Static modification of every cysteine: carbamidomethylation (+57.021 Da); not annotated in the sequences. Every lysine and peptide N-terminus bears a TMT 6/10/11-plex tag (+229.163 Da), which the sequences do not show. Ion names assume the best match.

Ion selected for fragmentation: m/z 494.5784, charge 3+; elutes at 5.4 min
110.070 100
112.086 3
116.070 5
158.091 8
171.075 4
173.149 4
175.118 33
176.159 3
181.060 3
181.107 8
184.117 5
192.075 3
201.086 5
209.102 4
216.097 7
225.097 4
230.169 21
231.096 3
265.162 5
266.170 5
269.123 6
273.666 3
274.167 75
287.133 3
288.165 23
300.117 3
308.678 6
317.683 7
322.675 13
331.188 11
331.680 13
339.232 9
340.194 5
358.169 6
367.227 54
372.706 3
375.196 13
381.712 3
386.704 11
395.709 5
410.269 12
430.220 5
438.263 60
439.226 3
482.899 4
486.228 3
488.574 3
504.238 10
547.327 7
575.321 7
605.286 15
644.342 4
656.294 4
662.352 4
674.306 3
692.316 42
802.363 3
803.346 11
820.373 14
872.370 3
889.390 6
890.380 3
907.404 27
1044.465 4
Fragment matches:
175.118 → y1
375.196 → y3
504.238 → y4
605.286 → y5
692.316 → y6
820.373 → y7
907.404 → y8
1044.465 → y9
367.227 → b1
184.117 → b1^2
438.263 → b2
575.321 → b3
288.165 → b3^2
662.352 → b4
331.680 → b4^2
395.709 → b5^2
439.226 → b6^2
158.091 → y1-NH3
287.133 → y2-NH3
358.169 → y3-NH3
486.228 → y4-H2O
674.306 → y6-H2O
802.363 → y7-H2O
803.346 → y7-NH3
889.390 → y8-H2O
890.380 → y8-NH3
644.342 → b4-H2O
322.675 → b4-H2O^2
386.704 → b5-H2O^2
430.220 → b6-H2O^2
339.232 → a1
410.269 → a2
547.327 → a3
488.574 → parent-H2O^3
181.107 → internal AH-CO
201.086 → internal EA
209.102 → internal AH
216.097 → internal SQ
225.097 → internal HS
231.096 → internal TE
110.070 → Imm-H
112.086 → Imm-R-NH3
230.169 → intact tag
First choice: HAHSQSTEAER
Certainty: 99%
Not ruled out: none close
Elemental formula: C57[13C]4H97N20[15N]O22 | Calculated monoisotopic mass: 1480.7222 Da | Precursor error: -5.9 ppm | Matched intensity: 78% | Cleavages seen: 9 of 10 | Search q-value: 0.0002 | Residues whose order the peaks leave open: A9-E10

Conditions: The proteins were cleaved with trypsin. MS2 fragmentation method: HCD.